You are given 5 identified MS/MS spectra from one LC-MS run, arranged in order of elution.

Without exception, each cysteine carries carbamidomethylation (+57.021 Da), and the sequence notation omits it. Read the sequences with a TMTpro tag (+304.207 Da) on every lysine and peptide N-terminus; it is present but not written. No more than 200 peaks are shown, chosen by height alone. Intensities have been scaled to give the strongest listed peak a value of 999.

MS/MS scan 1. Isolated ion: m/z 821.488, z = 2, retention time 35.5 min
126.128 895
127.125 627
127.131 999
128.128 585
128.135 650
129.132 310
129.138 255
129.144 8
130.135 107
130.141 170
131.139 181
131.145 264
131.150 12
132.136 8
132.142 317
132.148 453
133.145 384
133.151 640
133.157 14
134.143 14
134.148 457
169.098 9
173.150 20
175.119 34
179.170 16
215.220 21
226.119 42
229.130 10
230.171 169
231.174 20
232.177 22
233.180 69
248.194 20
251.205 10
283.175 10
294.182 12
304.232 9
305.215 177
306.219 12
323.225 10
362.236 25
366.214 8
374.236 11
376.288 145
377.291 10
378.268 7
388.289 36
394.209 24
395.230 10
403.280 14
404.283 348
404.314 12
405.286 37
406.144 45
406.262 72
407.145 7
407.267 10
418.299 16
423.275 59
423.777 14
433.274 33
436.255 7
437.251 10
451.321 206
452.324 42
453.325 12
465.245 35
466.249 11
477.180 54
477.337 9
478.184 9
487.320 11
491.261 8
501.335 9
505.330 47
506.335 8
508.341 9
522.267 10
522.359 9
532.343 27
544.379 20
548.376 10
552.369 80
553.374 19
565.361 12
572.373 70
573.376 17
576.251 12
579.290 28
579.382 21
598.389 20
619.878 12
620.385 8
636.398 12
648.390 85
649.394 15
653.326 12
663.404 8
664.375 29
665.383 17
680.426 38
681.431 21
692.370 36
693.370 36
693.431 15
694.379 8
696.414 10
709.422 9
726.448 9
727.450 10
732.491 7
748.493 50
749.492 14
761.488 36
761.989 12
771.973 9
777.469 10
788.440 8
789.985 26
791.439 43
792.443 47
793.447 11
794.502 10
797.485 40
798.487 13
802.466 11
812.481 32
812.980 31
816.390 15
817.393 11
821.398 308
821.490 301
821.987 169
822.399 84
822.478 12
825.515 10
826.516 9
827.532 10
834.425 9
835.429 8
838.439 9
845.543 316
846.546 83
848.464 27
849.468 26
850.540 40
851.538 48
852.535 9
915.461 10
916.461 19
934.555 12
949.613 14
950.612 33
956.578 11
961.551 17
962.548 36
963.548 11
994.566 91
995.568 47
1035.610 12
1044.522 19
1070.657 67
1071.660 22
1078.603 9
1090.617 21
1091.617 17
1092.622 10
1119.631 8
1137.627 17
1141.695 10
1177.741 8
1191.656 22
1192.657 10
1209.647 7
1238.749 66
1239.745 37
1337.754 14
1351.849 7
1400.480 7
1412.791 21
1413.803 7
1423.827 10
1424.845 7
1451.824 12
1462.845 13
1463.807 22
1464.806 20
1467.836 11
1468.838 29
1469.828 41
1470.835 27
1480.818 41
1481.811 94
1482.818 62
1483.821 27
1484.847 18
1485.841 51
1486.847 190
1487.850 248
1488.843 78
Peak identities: 451.32 y1 | 552.37 y2 | 680.43 y3 | 850.54 y5 | 949.61 y6 | 465.25 b1 | 522.27 b2 | 579.29 b3 | 692.37 b4 | 791.44 b5 | 848.46 b6 | 961.55 b7 | 663.40 y3-NH3 | 437.25 a1 | 664.38 a4 | 812.48 prec-NH3++ | 305.22 cleaved tag | 126.13 reporter | 127.13 reporter | 127.13 reporter | 128.13 reporter | 128.14 reporter | 129.13 reporter | 129.14 reporter | 129.14 reporter | 130.14 reporter | 130.14 reporter | 131.14 reporter | 131.15 reporter | 131.15 reporter | 132.14 reporter | 132.14 reporter | 132.15 reporter | 133.15 reporter | 133.15 reporter | 133.16 reporter | 134.14 reporter | 134.15 reporter | 306.22 cleaved tag iso1 | 452.32 y1 iso1 | 453.33 y1 iso2 | 466.25 b1 iso1 | 553.37 y2 iso1 | 665.38 a4 iso1 | 681.43 y3 iso1 | 693.37 b4 iso1 | 694.38 b4 iso2 | 792.44 b5 iso1 | 793.45 b5 iso2 | 812.98 prec-NH3++ iso1 | 849.47 b6 iso1 | 851.54 y5 iso1 | 852.54 y5 iso2 | 950.61 y6 iso1 | 962.55 b7 iso1 | 963.55 b7 iso2
Best candidate: CGGIVGIQTK via the M+1 peak (confidence 90%)
Molecular formula: C59[13C]14H127N15[15N]4O20S | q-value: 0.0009 | Measured neutral mass: 1640.961 Da (M+1 peak)

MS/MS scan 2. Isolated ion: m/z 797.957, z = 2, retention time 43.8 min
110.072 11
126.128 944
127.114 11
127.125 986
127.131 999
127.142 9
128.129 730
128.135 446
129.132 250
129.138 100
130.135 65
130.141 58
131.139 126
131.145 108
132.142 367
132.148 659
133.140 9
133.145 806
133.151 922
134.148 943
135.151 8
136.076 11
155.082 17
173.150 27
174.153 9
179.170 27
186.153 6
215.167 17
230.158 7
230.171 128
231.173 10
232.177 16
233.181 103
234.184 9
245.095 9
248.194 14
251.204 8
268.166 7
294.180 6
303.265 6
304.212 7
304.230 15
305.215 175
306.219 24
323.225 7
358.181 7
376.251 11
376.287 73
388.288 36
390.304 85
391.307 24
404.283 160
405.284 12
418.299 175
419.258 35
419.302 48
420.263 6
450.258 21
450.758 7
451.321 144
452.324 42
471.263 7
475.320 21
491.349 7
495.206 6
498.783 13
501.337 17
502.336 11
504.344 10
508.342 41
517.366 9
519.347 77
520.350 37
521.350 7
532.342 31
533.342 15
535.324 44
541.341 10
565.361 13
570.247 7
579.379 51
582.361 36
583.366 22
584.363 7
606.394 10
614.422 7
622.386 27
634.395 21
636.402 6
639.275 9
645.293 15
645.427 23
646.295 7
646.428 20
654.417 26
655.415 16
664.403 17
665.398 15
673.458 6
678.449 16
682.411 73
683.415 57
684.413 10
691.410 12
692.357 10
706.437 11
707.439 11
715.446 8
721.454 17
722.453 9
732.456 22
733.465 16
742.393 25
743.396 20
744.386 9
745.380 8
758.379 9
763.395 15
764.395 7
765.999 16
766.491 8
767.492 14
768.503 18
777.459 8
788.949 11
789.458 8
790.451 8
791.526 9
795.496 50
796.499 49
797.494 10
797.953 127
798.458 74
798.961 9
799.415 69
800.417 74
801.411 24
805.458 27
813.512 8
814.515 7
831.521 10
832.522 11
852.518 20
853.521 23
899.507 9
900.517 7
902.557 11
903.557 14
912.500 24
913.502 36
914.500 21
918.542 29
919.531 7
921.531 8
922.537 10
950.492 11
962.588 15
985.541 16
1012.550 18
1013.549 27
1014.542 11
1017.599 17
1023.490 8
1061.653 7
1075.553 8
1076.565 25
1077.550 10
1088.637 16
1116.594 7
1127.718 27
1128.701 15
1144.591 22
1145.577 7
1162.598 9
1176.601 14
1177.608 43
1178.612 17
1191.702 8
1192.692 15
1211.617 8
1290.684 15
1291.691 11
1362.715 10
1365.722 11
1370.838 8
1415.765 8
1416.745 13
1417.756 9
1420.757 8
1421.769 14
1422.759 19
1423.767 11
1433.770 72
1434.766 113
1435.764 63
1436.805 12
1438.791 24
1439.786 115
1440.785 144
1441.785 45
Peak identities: 451.32 y1 | 582.36 y2 | 742.39 y3 | 912.50 y5 | 1075.55 y6 | 1176.60 y7 | 418.30 b1 | 519.35 b2 | 682.41 b3 | 795.50 b4 | 852.52 b5 | 1012.55 b6 | 501.34 b2-H2O | 664.40 b3-H2O | 390.30 a1 | 491.35 a2 | 654.42 a3 | 788.95 prec-NH3++ | 136.08 imm Y | 305.22 cleaved tag | 126.13 reporter | 127.13 reporter | 127.13 reporter | 128.13 reporter | 128.14 reporter | 129.13 reporter | 129.14 reporter | 130.14 reporter | 130.14 reporter | 131.14 reporter | 131.15 reporter | 132.14 reporter | 132.15 reporter | 133.14 reporter | 133.15 reporter | 133.15 reporter | 134.15 reporter | 135.15 reporter | 306.22 cleaved tag iso1 | 391.31 a1 iso1 | 419.30 b1 iso1 | 452.32 y1 iso1 | 502.34 b2-H2O iso1 | 520.35 b2 iso1 | 521.35 b2 iso2 | 583.37 y2 iso1 | 655.42 a3 iso1 | 683.42 b3 iso1 | 684.41 b3 iso2 | 743.40 y3 iso1 | 789.46 prec-NH3++ iso1 | 796.50 b4 iso1 | 853.52 b5 iso1 | 913.50 y5 iso1 | 914.50 y5 iso2 | 1013.55 b6 iso1 | 1076.57 y6 iso1 | 1177.61 y7 iso1 | 1178.61 y7 iso2
Best candidate: LTYLGCMK via the M+1 peak (confidence 99%)
Molecular formula: C59[13C]14H122N12[15N]4O18S2 | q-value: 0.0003 | Measured neutral mass: 1593.899 Da (M+1 peak)

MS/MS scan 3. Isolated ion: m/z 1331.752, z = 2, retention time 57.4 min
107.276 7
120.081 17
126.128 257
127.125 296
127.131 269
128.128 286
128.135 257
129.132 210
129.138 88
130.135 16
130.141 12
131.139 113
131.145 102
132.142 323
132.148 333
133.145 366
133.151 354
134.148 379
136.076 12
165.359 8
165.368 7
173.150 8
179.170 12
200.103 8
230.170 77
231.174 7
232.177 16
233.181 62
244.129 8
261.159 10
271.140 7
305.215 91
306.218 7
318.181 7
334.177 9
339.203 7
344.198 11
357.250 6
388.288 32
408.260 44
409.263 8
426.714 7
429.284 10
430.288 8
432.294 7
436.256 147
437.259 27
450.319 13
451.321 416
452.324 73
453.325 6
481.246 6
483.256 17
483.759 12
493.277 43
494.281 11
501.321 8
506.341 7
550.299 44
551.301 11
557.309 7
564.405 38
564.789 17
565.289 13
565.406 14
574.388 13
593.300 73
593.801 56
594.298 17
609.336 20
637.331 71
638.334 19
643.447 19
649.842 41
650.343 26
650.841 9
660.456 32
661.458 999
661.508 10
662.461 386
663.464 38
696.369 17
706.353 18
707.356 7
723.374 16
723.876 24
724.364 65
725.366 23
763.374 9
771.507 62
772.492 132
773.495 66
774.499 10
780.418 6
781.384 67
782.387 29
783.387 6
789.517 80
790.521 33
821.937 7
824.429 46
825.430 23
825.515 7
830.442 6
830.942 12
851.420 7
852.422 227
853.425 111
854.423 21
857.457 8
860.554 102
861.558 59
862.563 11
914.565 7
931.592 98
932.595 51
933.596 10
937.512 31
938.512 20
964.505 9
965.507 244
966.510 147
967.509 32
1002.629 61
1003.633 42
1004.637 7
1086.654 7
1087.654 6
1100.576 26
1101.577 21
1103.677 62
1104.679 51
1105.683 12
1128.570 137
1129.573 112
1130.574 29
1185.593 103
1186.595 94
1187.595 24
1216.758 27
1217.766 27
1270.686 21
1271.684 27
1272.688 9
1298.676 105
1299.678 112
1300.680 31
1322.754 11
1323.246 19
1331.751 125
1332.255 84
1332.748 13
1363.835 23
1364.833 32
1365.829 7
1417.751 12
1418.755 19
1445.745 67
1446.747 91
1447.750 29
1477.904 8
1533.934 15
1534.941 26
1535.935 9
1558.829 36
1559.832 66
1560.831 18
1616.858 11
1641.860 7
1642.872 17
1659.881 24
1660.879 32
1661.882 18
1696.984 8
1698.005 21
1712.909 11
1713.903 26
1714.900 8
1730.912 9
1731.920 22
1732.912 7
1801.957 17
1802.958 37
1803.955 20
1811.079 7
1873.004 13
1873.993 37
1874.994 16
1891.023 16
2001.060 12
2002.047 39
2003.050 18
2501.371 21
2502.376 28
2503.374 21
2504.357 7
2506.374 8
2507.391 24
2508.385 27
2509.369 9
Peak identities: 451.32 y1 | 564.41 y2 | 661.46 y3 | 789.52 y4 | 860.55 y5 | 931.59 y6 | 1002.63 y7 | 1103.68 y8 | 1216.76 y9 | 1363.84 y10 | 1533.93 y12 | 436.26 b1 | 493.28 b2 | 550.30 b3 | 637.33 b4 | 724.36 b5 | 781.38 b6 | 852.42 b7 | 965.51 b8 | 1128.57 b9 | 1185.59 b10 | 1298.68 b11 | 1445.75 b12 | 1558.83 b13 | 1659.88 b14 | 1730.91 b15 | 1801.96 b16 | 1873.00 b17 | 2001.06 b18 | 643.45 y3-H2O | 771.51 y4-H2O | 772.49 y4-NH3 | 914.57 y6-NH3 | 1086.65 y8-NH3 | 706.35 b5-H2O | 763.37 b6-H2O | 1641.86 b14-H2O | 1712.91 b15-H2O | 408.26 a1 | 609.34 a4 | 696.37 a5 | 824.43 a7 | 937.51 a8 | 1100.58 a9 | 1270.69 a11 | 1417.75 a12 | 200.10 internal AQ | 244.13 internal TAA | 261.16 internal LF | 271.14 internal AAQ | 318.18 internal GLF | 334.18 internal LYG | 339.20 internal QPL | 481.25 internal YGLF | 120.08 imm F | 136.08 imm Y | 305.22 cleaved tag | 126.13 reporter | 127.13 reporter | 127.13 reporter | 128.13 reporter | 128.14 reporter | 129.13 reporter | 129.14 reporter | 130.14 reporter | 130.14 reporter | 131.14 reporter | 131.15 reporter | 132.14 reporter | 132.15 reporter | 133.15 reporter | 133.15 reporter | 134.15 reporter | 306.22 cleaved tag iso1 | 409.26 a1 iso1 | 437.26 b1 iso1 | 452.32 y1 iso1 | 453.33 y1 iso2 | 494.28 b2 iso1 | 551.30 b3 iso1 | 565.41 y2 iso1 | 638.33 b4 iso1 | 662.46 y3 iso1 | 663.46 y3 iso2 | 707.36 b5-H2O iso1 | 725.37 b5 iso1 | 773.50 y4-NH3 iso1 | 774.50 y4-NH3 iso2 | 782.39 b6 iso1 | 783.39 b6 iso2 | 790.52 y4 iso1 | 825.43 a7 iso1 | 853.43 b7 iso1 | 854.42 b7 iso2 | 861.56 y5 iso1 | 862.56 y5 iso2 | 932.60 y6 iso1 | 933.60 y6 iso2 | 938.51 a8 iso1 | 966.51 b8 iso1 | 967.51 b8 iso2 | 1003.63 y7 iso1 | 1004.64 y7 iso2 | 1087.65 y8-NH3 iso1 | 1101.58 a9 iso1 | 1104.68 y8 iso1 | 1105.68 y8 iso2 | 1129.57 b9 iso1 | 1130.57 b9 iso2 | 1186.60 b10 iso1 | 1187.60 b10 iso2 | 1217.77 y9 iso1 | 1271.68 a11 iso1 | 1272.69 a11 iso2 | 1299.68 b11 iso1 | 1300.68 b11 iso2 | 1364.83 y10 iso1 | 1365.83 y10 iso2 | 1418.76 a12 iso1 | 1446.75 b12 iso1 | 1447.75 b12 iso2 | 1534.94 y12 iso1 | 1535.94 y12 iso2 | 1559.83 b13 iso1 | 1560.83 b13 iso2 | 1642.87 b14-H2O iso1 | 1660.88 b14 iso1 | 1661.88 b14 iso2 | 1713.90 b15-H2O iso1 | 1714.90 b15-H2O iso2 | 1731.92 b15 iso1 | 1732.91 b15 iso2 | 1802.96 b16 iso1 | 1803.96 b16 iso2 | 1873.99 b17 iso1 | 1874.99 b17 iso2 | 2002.05 b18 iso1 | 2003.05 b18 iso2
Best candidate: MGGSSGALYGLFLTAAAQPLK via the M+1 peak (confidence 99%)
Molecular formula: C109[13C]14H199N25[15N]4O33S | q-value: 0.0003 | Measured neutral mass: 2661.489 Da (M+1 peak)

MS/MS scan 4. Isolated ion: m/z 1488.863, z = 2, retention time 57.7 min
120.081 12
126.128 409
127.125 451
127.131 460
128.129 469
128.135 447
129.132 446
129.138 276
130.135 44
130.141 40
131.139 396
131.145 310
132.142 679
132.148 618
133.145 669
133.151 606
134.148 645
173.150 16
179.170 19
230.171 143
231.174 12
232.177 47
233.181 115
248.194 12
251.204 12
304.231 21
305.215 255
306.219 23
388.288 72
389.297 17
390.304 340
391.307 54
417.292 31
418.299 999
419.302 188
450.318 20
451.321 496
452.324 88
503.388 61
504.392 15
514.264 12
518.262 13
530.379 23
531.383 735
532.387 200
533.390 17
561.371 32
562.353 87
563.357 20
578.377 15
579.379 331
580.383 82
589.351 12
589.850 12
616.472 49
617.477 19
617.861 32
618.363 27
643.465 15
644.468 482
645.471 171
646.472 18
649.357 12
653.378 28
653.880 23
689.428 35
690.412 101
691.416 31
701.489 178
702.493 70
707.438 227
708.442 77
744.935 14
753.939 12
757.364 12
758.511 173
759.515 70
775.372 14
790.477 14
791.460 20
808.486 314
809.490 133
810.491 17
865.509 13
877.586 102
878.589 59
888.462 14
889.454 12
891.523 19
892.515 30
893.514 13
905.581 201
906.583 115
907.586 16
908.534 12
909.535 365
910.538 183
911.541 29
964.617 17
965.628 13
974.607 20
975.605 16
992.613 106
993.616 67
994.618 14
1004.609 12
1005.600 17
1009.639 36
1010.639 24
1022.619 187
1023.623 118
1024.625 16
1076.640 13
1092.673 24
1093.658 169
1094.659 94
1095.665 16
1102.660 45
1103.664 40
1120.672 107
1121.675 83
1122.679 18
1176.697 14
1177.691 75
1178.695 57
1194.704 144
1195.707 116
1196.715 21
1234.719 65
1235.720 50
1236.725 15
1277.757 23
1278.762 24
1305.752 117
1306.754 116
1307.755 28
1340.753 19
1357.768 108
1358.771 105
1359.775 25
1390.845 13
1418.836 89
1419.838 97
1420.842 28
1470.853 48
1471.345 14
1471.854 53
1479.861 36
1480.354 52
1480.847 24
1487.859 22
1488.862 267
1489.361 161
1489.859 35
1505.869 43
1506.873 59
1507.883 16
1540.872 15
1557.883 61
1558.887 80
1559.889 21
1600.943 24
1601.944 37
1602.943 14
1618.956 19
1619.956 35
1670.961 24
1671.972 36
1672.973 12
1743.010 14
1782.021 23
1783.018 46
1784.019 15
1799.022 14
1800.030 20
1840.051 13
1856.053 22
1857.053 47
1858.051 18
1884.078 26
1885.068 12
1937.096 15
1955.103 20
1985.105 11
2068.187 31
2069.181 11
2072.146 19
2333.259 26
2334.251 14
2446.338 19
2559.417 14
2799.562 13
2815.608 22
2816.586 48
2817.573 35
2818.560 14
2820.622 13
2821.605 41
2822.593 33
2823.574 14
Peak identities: 451.32 y1 | 579.38 y2 | 707.44 y3 | 808.49 y4 | 909.54 y5 | 1022.62 y6 | 1093.66 y7 | 1194.70 y8 | 1357.77 y9 | 1470.85 y10 | 1557.88 y11 | 1670.96 y12 | 1799.02 y14 | 1856.05 y15 | 418.30 b1 | 531.38 b2 | 644.47 b3 | 701.49 b4 | 758.51 b5 | 905.58 b6 | 992.61 b7 | 1120.67 b8 | 1177.69 b9 | 1234.72 b10 | 1305.75 b11 | 1418.84 b12 | 1505.87 b13 | 1618.96 b14 | 1782.02 b15 | 561.37 y2-H2O | 562.35 y2-NH3 | 689.43 y3-H2O | 690.41 y3-NH3 | 790.48 y4-H2O | 791.46 y4-NH3 | 891.52 y5-H2O | 892.52 y5-NH3 | 1004.61 y6-H2O | 1005.60 y6-NH3 | 1176.70 y8-H2O | 1340.75 y9-NH3 | 974.61 b7-H2O | 1102.66 b8-H2O | 1600.94 b14-H2O | 390.30 a1 | 503.39 a2 | 616.47 a3 | 877.59 a6 | 964.62 a7 | 1092.67 a8 | 1277.76 a11 | 1390.85 a12 | 120.08 imm F | 305.22 cleaved tag | 126.13 reporter | 127.13 reporter | 127.13 reporter | 128.13 reporter | 128.14 reporter | 129.13 reporter | 129.14 reporter | 130.14 reporter | 130.14 reporter | 131.14 reporter | 131.15 reporter | 132.14 reporter | 132.15 reporter | 133.15 reporter | 133.15 reporter | 134.15 reporter | 306.22 cleaved tag iso1 | 391.31 a1 iso1 | 419.30 b1 iso1 | 452.32 y1 iso1 | 504.39 a2 iso1 | 532.39 b2 iso1 | 533.39 b2 iso2 | 563.36 y2-NH3 iso1 | 580.38 y2 iso1 | 617.48 a3 iso1 | 645.47 b3 iso1 | 646.47 b3 iso2 | 691.42 y3-NH3 iso1 | 702.49 b4 iso1 | 708.44 y3 iso1 | 759.52 b5 iso1 | 809.49 y4 iso1 | 810.49 y4 iso2 | 878.59 a6 iso1 | 893.51 y5-NH3 iso1 | 906.58 b6 iso1 | 907.59 b6 iso2 | 910.54 y5 iso1 | 911.54 y5 iso2 | 965.63 a7 iso1 | 975.61 b7-H2O iso1 | 993.62 b7 iso1 | 994.62 b7 iso2 | 1023.62 y6 iso1 | 1024.63 y6 iso2 | 1094.66 y7 iso1 | 1095.67 y7 iso2 | 1103.66 b8-H2O iso1 | 1121.68 b8 iso1 | 1122.68 b8 iso2 | 1178.70 b9 iso1 | 1195.71 y8 iso1 | 1196.72 y8 iso2 | 1235.72 b10 iso1 | 1236.73 b10 iso2 | 1278.76 a11 iso1 | 1306.75 b11 iso1 | 1307.76 b11 iso2 | 1358.77 y9 iso1 | 1359.78 y9 iso2 | 1419.84 b12 iso1 | 1420.84 b12 iso2 | 1471.85 y10 iso1 | 1506.87 b13 iso1 | 1507.88 b13 iso2 | 1558.89 y11 iso1 | 1559.89 y11 iso2 | 1601.94 b14-H2O iso1 | 1602.94 b14-H2O iso2 | 1619.96 b14 iso1 | 1671.97 y12 iso1 | 1672.97 y12 iso2 | 1783.02 b15 iso1 | 1784.02 b15 iso2 | 1800.03 y14 iso1 | 1857.05 y15 iso1 | 1858.05 y15 iso2
Best candidate: IILGGFSQGGALSLYTALTTQQK via the M+1 peak (confidence 99%)
Molecular formula: C123[13C]14H225N29[15N]4O39 | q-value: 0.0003 | Measured neutral mass: 2975.711 Da (M+1 peak)

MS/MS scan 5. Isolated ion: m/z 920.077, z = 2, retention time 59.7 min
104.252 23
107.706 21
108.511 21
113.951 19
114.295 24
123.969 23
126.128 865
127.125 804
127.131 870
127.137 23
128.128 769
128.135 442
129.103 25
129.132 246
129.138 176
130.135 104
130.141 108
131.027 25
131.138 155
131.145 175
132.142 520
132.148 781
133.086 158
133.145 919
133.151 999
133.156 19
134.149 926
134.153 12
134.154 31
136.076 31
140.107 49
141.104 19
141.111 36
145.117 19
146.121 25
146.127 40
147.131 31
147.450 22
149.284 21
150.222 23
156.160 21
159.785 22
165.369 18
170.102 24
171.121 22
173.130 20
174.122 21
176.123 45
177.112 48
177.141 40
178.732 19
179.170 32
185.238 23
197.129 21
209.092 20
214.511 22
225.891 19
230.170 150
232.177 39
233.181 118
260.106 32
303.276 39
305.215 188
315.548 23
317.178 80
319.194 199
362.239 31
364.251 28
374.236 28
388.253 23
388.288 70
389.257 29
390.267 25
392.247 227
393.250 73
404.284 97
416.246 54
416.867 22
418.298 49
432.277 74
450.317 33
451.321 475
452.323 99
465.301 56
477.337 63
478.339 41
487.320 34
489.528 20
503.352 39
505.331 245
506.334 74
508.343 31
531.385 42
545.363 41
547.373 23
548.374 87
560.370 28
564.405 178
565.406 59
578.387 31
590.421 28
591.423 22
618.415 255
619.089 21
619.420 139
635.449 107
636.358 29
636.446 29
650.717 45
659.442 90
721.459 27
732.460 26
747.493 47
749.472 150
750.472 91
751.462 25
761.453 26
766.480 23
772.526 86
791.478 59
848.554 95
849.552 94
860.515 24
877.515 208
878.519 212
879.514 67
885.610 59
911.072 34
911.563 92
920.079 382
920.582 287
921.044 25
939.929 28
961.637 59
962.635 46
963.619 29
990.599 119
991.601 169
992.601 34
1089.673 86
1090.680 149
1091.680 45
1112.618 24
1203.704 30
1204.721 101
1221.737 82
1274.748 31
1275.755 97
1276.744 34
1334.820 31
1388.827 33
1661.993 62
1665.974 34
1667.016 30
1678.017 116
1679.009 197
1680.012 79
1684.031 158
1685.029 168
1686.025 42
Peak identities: 451.32 y1 | 564.41 y2 | 848.55 y5 | 961.64 y6 | 392.25 b1 | 505.33 b2 | 618.42 b3 | 877.52 b5 | 990.60 b6 | 1089.67 b7 | 1203.70 b8 | 1274.75 b9 | 547.37 y2-NH3 | 732.46 y4-NH3 | 487.32 b2-H2O | 364.25 a1 | 477.34 a2 | 590.42 a3 | 911.07 prec-NH3++ | 305.22 cleaved tag | 126.13 reporter | 127.13 reporter | 127.13 reporter | 127.14 reporter | 128.13 reporter | 128.14 reporter | 129.13 reporter | 129.14 reporter | 130.14 reporter | 130.14 reporter | 131.14 reporter | 131.15 reporter | 132.14 reporter | 132.15 reporter | 133.15 reporter | 133.15 reporter | 133.16 reporter | 134.15 reporter | 134.15 reporter | 134.15 reporter | 393.25 b1 iso1 | 452.32 y1 iso1 | 478.34 a2 iso1 | 506.33 b2 iso1 | 548.37 y2-NH3 iso1 | 565.41 y2 iso1 | 591.42 a3 iso1 | 619.42 b3 iso1 | 849.55 y5 iso1 | 878.52 b5 iso1 | 879.51 b5 iso2 | 962.64 y6 iso1 | 991.60 b6 iso1 | 992.60 b6 iso2 | 1090.68 b7 iso1 | 1091.68 b7 iso2 | 1275.76 b9 iso1
Best candidate: SIIMQIVNALK via the M+1 peak (confidence 99%)
Molecular formula: C71[13C]14H150N16[15N]4O21S | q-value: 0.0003 | Measured neutral mass: 1838.139 Da (M+1 peak)

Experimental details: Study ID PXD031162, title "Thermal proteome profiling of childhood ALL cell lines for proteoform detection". Biological source: Homo sapiens. Sample details: material: cells; health: childhood B cell precursor acute lymphoblastic leukemia; extract: soluble protein after heat treatment; fraction: 56. Enzyme: trypsin. Precursors were fragmented using HCD; instrument: Q Exactive HF.